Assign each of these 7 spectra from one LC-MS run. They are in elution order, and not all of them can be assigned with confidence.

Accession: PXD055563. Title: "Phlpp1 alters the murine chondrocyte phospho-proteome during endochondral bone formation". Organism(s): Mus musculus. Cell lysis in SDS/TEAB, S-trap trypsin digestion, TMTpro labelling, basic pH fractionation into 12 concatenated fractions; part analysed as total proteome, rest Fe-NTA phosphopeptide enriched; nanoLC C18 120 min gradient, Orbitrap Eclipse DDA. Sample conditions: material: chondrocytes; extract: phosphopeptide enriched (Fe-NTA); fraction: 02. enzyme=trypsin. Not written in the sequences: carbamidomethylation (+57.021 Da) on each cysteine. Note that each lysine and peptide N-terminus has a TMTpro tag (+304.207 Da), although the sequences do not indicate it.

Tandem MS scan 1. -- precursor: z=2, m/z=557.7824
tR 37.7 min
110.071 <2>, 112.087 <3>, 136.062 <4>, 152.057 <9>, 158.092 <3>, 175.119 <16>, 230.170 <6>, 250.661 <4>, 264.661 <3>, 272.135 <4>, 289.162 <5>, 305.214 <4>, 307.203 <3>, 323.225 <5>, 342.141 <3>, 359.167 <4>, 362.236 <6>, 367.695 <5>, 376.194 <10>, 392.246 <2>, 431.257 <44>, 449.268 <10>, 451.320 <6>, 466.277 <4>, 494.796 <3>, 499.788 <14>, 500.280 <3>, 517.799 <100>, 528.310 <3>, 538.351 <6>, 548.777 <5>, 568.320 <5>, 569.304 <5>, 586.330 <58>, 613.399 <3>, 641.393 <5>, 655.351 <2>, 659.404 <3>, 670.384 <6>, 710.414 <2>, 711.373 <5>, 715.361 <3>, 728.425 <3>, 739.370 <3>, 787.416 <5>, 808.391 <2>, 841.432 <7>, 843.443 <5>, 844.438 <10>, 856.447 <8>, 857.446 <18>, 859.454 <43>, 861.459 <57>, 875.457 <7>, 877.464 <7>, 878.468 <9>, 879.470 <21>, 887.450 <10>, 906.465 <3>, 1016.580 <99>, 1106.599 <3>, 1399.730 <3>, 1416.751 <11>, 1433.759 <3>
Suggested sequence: GS[Phospho]PLSNR - confident
Modified residues: phosphorylation on S2
Theoretical neutral mass: 1113.5504 Da
Precursor error: -0.2 ppm
Bond coverage: 5 of 6
Taxon: Mus musculus
Neutral mass: 1113.550 Da
Order not shown by the fragments: P3-L4
Assignments:
immonium R-NH3	112.087
y1-NH3	158.092
y1	175.119
y2-NH3	272.135
y2	289.162
cleaved tag	305.214
y3-NH3	359.167
b1	362.236
y3	376.194
b2-H3PO4	431.257
b3-H3PO4	528.310
precursor-H2O++	548.777
y5-H2O	568.320
y5-NH3	569.304
y5	586.330
b4-H3PO4	641.393
y6-H3PO4	655.351
a4	711.373
b5-H3PO4	728.425
b4	739.370
b5-H2O	808.391

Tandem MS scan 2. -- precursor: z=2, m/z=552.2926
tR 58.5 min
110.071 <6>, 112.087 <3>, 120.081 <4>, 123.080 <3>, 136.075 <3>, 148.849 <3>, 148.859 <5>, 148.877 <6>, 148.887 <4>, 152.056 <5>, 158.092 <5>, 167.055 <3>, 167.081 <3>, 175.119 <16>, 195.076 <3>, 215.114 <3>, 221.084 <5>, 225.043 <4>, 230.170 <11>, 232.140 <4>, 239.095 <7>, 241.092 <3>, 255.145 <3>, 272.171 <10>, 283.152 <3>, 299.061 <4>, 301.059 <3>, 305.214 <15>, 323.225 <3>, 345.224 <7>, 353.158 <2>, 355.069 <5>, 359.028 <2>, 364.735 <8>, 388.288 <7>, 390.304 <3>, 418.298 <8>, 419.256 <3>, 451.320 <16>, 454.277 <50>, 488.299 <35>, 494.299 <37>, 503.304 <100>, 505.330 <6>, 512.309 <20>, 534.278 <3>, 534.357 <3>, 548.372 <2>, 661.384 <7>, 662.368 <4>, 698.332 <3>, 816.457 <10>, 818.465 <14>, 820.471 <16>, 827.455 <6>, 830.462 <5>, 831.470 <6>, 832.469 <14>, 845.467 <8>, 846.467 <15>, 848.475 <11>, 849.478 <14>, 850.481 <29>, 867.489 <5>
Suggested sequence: LSS[Phospho]SLGR - unlikely / ISS[Phospho]SLGR - unlikely / LSSS[Phospho]LGR - unlikely
Neutral mass: 1102.571 Da
Assignments for the leading candidate:
immonium R-NH3	112.087
y1-NH3	158.092
y1	175.119
y2-NH3	215.114
y2	232.140
cleaved tag	305.214
y3	345.224
a1	390.304
b1	418.298
precursor-H3PO4++	503.304
b2	505.330
b4-H3PO4	661.384

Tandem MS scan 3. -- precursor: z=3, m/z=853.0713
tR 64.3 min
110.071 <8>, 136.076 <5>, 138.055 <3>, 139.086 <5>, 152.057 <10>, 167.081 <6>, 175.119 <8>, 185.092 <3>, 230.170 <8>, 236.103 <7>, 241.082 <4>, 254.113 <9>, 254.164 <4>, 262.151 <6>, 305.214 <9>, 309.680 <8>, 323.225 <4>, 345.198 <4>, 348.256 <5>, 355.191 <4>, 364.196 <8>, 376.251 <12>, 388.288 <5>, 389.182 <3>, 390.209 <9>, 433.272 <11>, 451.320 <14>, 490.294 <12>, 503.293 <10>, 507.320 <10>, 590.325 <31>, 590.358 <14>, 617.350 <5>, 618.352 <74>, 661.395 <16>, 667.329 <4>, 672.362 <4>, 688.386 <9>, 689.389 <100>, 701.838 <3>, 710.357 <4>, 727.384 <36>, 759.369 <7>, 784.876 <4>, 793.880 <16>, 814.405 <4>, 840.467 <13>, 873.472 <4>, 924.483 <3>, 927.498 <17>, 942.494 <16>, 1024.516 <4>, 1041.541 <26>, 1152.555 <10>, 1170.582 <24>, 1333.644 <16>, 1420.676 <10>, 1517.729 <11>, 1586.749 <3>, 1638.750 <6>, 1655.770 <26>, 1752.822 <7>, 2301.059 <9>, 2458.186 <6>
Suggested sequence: AGGQAPSS[Phospho]PSYENSLHSLQSR - confident
Modified residues: phosphorylation on S8
Theoretical neutral mass: 2556.1930 Da
Precursor error: -0.4 ppm
Bond coverage: 19 of 20
Neutral mass: 2556.192 Da
Order not shown by the fragments: P6-S7
Assignments:
immonium H	110.071
immonium Y	136.076
internal PS-H2O	167.081
y1	175.119
internal PS	185.092
y2	262.151
cleaved tag	305.214
a1	348.256
y6-H2O++	355.191
y6++	364.196
b1	376.251
y3	390.209
b2	433.272
b3	490.294
y4	503.293
y5	590.325
a4	590.358
b4	618.352
a5	661.395
y11++	667.329
b5-NH3	672.362
b5	689.389
y12-H2O++	701.838
y6-NH3	710.357
y6	727.384
y13++	759.369
y14-H3PO4++	793.880
y7	840.467
b7	873.472
y8	927.498
b8-H3PO4	942.494
y9-NH3	1024.516
y9	1041.541
y10	1170.582
y11	1333.644
y12	1420.676
y13	1517.729
y14-H3PO4	1586.749

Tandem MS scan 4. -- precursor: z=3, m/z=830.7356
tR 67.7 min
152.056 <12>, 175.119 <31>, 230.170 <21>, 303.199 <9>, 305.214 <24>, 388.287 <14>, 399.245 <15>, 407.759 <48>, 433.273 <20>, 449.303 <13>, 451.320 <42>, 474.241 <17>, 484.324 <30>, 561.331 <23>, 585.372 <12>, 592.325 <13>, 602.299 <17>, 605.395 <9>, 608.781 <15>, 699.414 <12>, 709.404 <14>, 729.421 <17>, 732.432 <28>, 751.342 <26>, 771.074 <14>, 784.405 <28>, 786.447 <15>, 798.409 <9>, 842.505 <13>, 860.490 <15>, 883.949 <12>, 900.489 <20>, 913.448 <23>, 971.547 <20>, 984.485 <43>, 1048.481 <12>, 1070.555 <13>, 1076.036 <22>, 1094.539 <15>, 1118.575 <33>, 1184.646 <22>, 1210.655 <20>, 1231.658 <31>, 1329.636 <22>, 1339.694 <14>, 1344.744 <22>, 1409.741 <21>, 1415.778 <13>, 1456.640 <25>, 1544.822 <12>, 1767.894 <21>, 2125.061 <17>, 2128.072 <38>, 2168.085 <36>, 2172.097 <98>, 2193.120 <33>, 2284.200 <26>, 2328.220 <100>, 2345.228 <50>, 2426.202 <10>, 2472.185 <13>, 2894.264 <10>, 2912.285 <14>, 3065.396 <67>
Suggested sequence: TRTS[Phospho]QEELLAEM[Oxidation]VQGQNR - possible / TRT[Phospho]SQEELLAEM[Oxidation]VQGQNR - unlikely / T[Phospho]RTSQEELLAEM[Oxidation]VQGQNR - unlikely
Taxon: Mus musculus
Neutral mass: 2489.185 Da
Assignments for the leading candidate:
y1	175.119
cleaved tag	305.214
y4	474.241
y5	602.299
b7++	608.781
b4-H3PO4	732.432
y7-CH4SO	784.405
b5-H3PO4	860.490
y8-CH4SO	913.448
y9-CH4SO	984.485
y9	1048.481
b7-H3PO4	1118.575
y11-CH4SO	1210.655
b8-H3PO4	1231.658
b8	1329.636
y12-CH4SO	1339.694
b9-H3PO4	1344.744
b10-H3PO4	1415.778
b11-H3PO4	1544.822

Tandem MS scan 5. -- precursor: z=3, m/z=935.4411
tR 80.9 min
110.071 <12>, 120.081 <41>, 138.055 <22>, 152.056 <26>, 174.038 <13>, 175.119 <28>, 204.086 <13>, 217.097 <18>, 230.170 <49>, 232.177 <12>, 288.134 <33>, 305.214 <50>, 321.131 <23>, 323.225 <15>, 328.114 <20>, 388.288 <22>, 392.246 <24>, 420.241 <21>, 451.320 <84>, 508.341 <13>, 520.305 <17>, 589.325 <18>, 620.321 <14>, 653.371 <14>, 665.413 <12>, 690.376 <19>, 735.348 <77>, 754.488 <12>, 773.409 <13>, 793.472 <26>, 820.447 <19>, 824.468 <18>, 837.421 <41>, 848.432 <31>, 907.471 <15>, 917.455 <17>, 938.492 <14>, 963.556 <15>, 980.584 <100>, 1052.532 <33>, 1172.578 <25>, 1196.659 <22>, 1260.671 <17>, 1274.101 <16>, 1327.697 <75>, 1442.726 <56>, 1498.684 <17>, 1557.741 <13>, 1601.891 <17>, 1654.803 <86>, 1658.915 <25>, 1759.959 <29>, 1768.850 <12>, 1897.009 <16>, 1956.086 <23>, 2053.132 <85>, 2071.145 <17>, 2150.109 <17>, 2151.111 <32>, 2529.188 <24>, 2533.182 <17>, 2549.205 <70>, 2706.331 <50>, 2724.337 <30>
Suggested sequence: SQS[Phospho]TTFNPDDMSEPEFKR - likely / SQST[Phospho]TFNPDDMSEPEFKR - unlikely / SQSTT[Phospho]FNPDDMSEPEFKR - unlikely
Taxon: Mus musculus
Neutral mass: 2803.301 Da
Assignments for the leading candidate:
immonium F	120.081
y1	175.119
cleaved tag	305.214
internal PDD	328.114
b1	392.246
b2	520.305
b3-H3PO4	589.325
b4-H3PO4	690.376
y3	754.488
b6-H3PO4	938.492
y5-NH3	963.556
y5	980.584
b7-H3PO4	1052.532
y7	1196.659
y8	1327.697
y9	1442.726
y10	1557.741
y11	1654.803
y12	1768.850

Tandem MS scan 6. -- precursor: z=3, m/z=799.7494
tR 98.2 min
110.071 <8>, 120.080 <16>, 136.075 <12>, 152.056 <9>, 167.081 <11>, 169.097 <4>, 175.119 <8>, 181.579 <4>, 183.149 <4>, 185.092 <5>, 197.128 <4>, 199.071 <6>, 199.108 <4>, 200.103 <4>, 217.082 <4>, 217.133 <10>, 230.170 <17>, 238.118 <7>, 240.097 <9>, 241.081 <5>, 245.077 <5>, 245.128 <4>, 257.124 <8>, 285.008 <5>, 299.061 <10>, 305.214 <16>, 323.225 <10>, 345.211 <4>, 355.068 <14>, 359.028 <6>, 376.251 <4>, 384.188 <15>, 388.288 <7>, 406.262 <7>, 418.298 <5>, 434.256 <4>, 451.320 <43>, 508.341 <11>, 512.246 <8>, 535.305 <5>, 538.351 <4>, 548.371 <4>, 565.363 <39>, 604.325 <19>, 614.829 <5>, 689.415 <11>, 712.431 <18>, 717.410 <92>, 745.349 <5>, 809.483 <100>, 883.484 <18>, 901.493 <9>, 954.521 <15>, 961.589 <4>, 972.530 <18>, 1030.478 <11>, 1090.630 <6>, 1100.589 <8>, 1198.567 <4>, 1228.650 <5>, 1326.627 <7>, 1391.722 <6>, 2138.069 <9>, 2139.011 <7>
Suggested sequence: TES[Phospho]LPSAQQYVPFGGK - probable / TESLPS[Phospho]AQQYVPFGGK - unlikely
Modified residues: phosphorylation on S3
Theoretical neutral mass: 2396.2274 Da
Precursor error: -0.4 ppm
Bond coverage: 9 of 15
Taxon: Mus musculus
Neutral mass: 2396.226 Da
Order not shown by the fragments: S3-Q8, Y10-V11
Assignments for the leading candidate:
immonium F	120.080
immonium Y	136.075
internal PS-H2O	167.081
internal PS	185.092
internal VP	197.128
internal AQ	200.103
internal PF-CO	217.133
internal PF	245.128
internal QQ	257.124
cleaved tag	305.214
internal PSAQ	384.188
b1	406.262
y1	451.320
y2	508.341
internal PSAQQ	512.246
b2	535.305
y3	565.363
b3-H3PO4	604.325
y4	712.431
b4-H3PO4	717.410
y5	809.483
b6-H3PO4	901.493
b7-H3PO4	972.530
b8-H3PO4	1100.589
b8	1198.567
b9-H3PO4	1228.650
b9	1326.627
b10-H3PO4	1391.722

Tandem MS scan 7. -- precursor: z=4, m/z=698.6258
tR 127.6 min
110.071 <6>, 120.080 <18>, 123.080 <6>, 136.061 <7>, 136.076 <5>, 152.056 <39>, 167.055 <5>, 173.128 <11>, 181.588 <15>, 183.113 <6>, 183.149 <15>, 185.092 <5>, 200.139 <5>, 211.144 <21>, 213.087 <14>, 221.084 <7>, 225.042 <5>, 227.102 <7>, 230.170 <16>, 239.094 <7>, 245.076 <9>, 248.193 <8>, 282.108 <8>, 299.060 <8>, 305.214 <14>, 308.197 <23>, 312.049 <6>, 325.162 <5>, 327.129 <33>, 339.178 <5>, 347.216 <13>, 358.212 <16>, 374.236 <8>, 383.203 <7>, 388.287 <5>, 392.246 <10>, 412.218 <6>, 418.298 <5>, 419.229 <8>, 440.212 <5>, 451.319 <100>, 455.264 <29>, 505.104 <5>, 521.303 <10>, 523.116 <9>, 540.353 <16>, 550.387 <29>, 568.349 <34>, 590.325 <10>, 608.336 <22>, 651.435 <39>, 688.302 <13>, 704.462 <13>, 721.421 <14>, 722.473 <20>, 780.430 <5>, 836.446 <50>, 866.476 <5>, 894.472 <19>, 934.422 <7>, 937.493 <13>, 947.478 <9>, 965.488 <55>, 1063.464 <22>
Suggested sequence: SFS[Phospho]LDEPPLFIPDNIATVK - likely / S[Phospho]FSLDEPPLFIPDNIATVK - unlikely
Taxon: Mus musculus
Neutral mass: 2790.474 Da
Assignments for the leading candidate:
immonium F	120.080
internal PL-CO	183.149
internal PD-CO	185.092
internal PL	211.144
internal PD	213.087
internal EP	227.102
internal DE	245.076
cleaved tag	305.214
internal PPL	308.197
internal PDN	327.129
internal PLF	358.212
b1	392.246
internal IPDN	440.212
y1	451.319
internal PPLF	455.264
b2-H2O	521.303
y2	550.387
internal PPLFI	568.349
b3-H3PO4	608.336
y3	651.435
b3-H2O	688.302
y4-H2O	704.462
b4-H3PO4	721.421
y4	722.473
b5-H3PO4	836.446
b5	934.422
b6-H3PO4	965.488
b6	1063.464